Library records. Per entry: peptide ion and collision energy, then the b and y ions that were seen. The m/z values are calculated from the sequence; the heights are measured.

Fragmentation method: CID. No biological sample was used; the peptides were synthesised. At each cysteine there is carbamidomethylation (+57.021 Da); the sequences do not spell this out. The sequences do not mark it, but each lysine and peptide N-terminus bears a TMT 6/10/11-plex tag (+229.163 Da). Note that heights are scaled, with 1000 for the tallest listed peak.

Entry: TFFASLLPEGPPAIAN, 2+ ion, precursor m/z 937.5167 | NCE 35
582.325(40) [y6]
639.346(30) [y7]
696.392(20) [b4]
865.441(880) [y9]
896.508(90) [b6]
978.525(70) [y10]
1009.592(1000) [b7]
1235.687(50) [b9]
1292.709(50) [b10]

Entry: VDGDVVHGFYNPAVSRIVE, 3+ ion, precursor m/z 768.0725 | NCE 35
329.239(10) [b1]
435.756(21) [y8++]
444.266(125) [b2]
476.258(458) [b7++]
504.769(886) [b8++]
516.314(31) [y4]
578.303(552) [b9++]
603.346(177) [y5]
616.314(500) [b4]
659.835(396) [b10++]
676.354(62) [y12++]
702.414(177) [y6]
715.382(396) [b5]
716.857(823) [b11++]
744.883(448) [y13++]
773.452(42) [y7]
794.418(21) [y14++]
800.901(156) [b13++]
814.451(1000) [b6]
843.952(250) [y15++]
850.436(135) [b14++]
870.504(948) [y8]
893.952(10) [b15++]
929.976(73) [y17++]
951.510(94) [b7]
972.002(42) [b16++]
984.547(469) [y9]
987.489(21) [y18++]
1008.531(21) [b8]
1028.544(62) [b17++]
1078.078(21) [b18++]
1147.611(386) [y10]
1155.600(10) [b9]
1294.679(135) [y11]
1318.663(10) [b10]
1351.700(354) [y12]
1432.706(10) [b11]
1488.759(31) [y13]

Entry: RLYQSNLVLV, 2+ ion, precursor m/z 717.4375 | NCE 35
231.170(20) [y2]
496.280(100) [b6++]
552.822(410) [b7++]
602.356(1000) [b8++]
644.398(40) [y6]
658.898(820) [b9++]
662.419(10) [b3]
790.477(20) [b4]
991.552(20) [b6]
1104.636(60) [b7]
1203.705(100) [b8]

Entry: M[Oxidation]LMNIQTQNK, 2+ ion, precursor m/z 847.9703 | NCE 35
376.276(510) [y1]
377.206(330) [b1]
424.245(10) [y5++]
490.290(770) [b2]
618.377(560) [y3]
621.330(380) [b3]
659.871(40) [y9++]
719.425(880) [y4]
735.373(560) [b4]
960.568(570) [y6]
976.516(400) [b6]
1074.610(1000) [y7]
1077.563(230) [b7]
1205.622(900) [b8]
1318.735(980) [y9]
1319.665(560) [b9]

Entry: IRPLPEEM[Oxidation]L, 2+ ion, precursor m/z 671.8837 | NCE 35
279.137(44) [y2]
343.254(67) [b1]
355.250(44) [b4++]
403.776(67) [b5++]
408.180(22) [y3]
468.297(333) [b6++]
499.355(289) [b2]
500.760(111) [y8++]
532.819(844) [b7++]
537.222(22) [y4]
596.408(44) [b3]
606.336(1000) [b8++]
634.275(422) [y5]
709.492(578) [b4]
806.545(22) [b5]
844.412(133) [y7]
935.588(200) [b6]
1000.513(89) [y8]
1064.630(333) [b7]

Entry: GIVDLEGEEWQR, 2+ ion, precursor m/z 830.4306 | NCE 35
287.192(100) [b1]
400.276(180) [b2]
489.257(190) [y3]
499.344(140) [b3]
614.371(1000) [b4]
618.299(230) [y4]
727.455(160) [b5]
747.342(20) [y5]
804.363(420) [y6]
856.498(320) [b6]
913.519(70) [b7]
933.406(100) [y7]
1042.562(240) [b8]
1046.490(910) [y8]
1161.517(180) [y9]
1171.604(310) [b9]
1260.585(180) [y10]
1357.684(50) [b10]
1373.670(40) [y11]
1485.742(70) [b11]

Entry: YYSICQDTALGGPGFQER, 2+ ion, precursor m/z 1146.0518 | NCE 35
393.234(228) [b1]
432.220(38) [y3]
556.297(291) [b2]
579.289(25) [y4]
636.310(38) [y5]
643.329(329) [b3]
733.363(253) [y6]
756.413(329) [b4]
768.349(38) [y14++]
790.384(304) [y7]
847.406(835) [y8]
868.407(25) [y16++]
916.444(177) [b5]
949.939(25) [y17++]
960.490(342) [y9]
1031.527(329) [y10]
1044.502(253) [b6]
1132.575(848) [y11]
1159.529(1000) [b7]
1247.601(253) [y12]
1260.577(203) [b8]
1331.614(456) [b9]
1375.660(165) [y13]
1444.698(583) [b10]
1501.719(253) [b11]
1535.691(506) [y14]
1558.741(266) [b12]
1648.775(190) [y15]
1655.794(13) [b13]
1712.815(13) [b14]
1735.807(405) [y16]
1859.884(76) [b15]
1898.870(279) [y17]
1987.942(38) [b16]

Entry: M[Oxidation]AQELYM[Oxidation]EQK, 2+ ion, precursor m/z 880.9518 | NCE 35
376.276(560) [y1]
377.206(370) [b1]
448.243(170) [b2]
504.334(1000) [y2]
576.301(260) [b3]
633.377(370) [y3]
705.344(690) [b4]
780.412(480) [y4]
818.428(960) [b5]
943.476(790) [y5]
981.491(580) [b6]
1056.560(880) [y6]
1128.527(270) [b7]
1185.602(540) [y7]
1257.569(620) [b8]
1313.661(260) [y8]
1384.698(710) [y9]
1385.628(570) [b9]